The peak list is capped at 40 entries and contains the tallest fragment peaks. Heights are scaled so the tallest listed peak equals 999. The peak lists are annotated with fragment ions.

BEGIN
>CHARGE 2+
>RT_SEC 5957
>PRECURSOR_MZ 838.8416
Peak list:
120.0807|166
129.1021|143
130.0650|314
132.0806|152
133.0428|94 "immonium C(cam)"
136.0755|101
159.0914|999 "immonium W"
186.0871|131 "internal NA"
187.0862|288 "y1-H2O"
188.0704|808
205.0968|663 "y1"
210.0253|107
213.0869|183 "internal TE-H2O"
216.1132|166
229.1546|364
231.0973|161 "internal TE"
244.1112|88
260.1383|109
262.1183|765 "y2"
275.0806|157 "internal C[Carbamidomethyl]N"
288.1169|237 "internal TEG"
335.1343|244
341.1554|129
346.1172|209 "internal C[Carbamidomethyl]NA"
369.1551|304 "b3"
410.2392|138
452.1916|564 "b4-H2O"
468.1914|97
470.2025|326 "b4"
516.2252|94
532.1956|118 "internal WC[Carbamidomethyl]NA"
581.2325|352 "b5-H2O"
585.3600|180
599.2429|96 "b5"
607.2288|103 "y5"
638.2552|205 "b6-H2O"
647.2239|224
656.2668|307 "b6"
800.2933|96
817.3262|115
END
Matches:
1. [Gln->pyro-Glu]-QAWTEGLDWC[Carbamidomethyl]NAGW (almost certain)
Mods: cyclisation to pyroglutamate on the N-terminus and carbamidomethylation on C10
Chemical formula: C76H97N19O23S
Precursor mass error: -2.3 ppm
Bond coverage: 7 of 13
Residues whose order the peaks leave open: Q1-W3, L7-W9, C10-A12

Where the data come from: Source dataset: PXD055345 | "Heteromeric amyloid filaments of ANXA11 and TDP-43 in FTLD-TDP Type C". Sample from Homo sapiens. Sample details: material: prefrontal cortex, sarkosyl-insoluble filament extract; clinical group: FTLD-TDP type C; extract: sarkosyl-insoluble, chymotrypsin digest; fraction: 1. enzyme=chymotrypsin. The spectra come from Q Exactive Plus, and fragmentation was by HCD.